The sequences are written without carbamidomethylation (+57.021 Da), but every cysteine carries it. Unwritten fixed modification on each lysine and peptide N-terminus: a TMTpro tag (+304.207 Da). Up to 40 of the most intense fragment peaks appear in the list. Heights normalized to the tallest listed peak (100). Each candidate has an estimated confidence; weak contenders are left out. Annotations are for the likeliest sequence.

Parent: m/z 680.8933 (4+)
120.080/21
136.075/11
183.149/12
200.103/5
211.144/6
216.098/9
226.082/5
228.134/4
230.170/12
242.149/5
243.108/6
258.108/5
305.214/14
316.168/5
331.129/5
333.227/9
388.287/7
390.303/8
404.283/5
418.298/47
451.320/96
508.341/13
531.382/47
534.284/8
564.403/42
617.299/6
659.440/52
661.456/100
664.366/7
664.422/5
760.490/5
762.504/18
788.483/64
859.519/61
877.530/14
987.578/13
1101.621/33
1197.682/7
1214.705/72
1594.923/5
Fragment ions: 183.149 (internal PL-CO); 200.103 (internal AQ); 211.144 (internal PL); 216.098 (internal TN); 228.134 (internal NL); 242.149 (internal LQ); 243.108 (internal QN); 258.108 (internal QE); 305.214 (cleaved tag); 316.168 (internal LMA); 390.303 (a(1)+); 418.298 (b(1)+); 451.320 (y(1)+); 531.382 (b(2)+); 564.403 (y(2)+); 659.440 (b(3)+); 661.456 (y(3)+); 760.490 (a(4)+); 762.504 (y(4)+); 788.483 (b(4)+); 859.519 (b(5)+); 877.530 (y(5)+); 987.578 (b(6)+); 1101.621 (b(7)+); 1197.682 (b(8)-NH3+); 1214.705 (b(8)+)
Putative IDs:
  ILQEAQNLMALTNVDTPLK - near certain, 99%
Formula: C108[13C]14H208N26[15N]4O36S; Backbone bonds with an ion: 13 of 18; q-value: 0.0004; Observed mass: 2719.544 Da; Stretches of unproven order: M9-V14

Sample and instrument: Sample: Mus musculus. Experimental condition: material: chondrocytes; extract: total protein (unenriched); fraction: 04. Proteins were cut into peptides with trypsin. Data were collected on Orbitrap Fusion Lumos.